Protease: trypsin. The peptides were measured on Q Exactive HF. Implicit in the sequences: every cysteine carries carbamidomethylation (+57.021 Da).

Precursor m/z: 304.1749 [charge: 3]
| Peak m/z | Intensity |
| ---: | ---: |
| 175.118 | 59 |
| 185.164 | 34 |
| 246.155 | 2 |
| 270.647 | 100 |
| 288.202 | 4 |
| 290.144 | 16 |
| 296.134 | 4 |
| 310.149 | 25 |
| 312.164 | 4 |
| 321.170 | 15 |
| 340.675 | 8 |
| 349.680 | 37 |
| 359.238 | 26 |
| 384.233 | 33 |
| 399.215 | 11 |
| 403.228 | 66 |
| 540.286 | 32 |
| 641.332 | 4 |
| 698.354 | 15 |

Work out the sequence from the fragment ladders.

Given a precursor m/z of 304.1749 and a charge of 3+, the neutral mass equals 909.503 Da.

y ladder, read from the C-terminal end, beginning with water plus a proton (19.018):
y1 175.118: +156.100 = R
y2 290.144: +115.026 = D
y3 403.228: +113.084 = L/I
y4 540.286: +137.058 = H
y5 641.332: +101.046 = T
y6 698.354: +57.022 = G
The whole peptide (MH+) lies 212.16 above the last y ion, matching a gap consistent with L/I + V

Sequence with mass gaps: (212.16 Da)GTHLDR. Mass does not tell L from I, so L stands for either.

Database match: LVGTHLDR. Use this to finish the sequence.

212.16: LV, 212.152 by calculation
The whole peptide comes to 909.503 Da, against 909.503 measured.

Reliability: high, 99%
Peak annotations:
270.647 y4++
403.228 y3
175.118 y1
349.680 y6++
185.164 a2
540.286 y4
290.144 y2
321.170 y5++
698.354 y6
399.215 y7++
340.675 y6-H2O++
296.134 int GTH
641.332 y5
312.164 y5-H2O++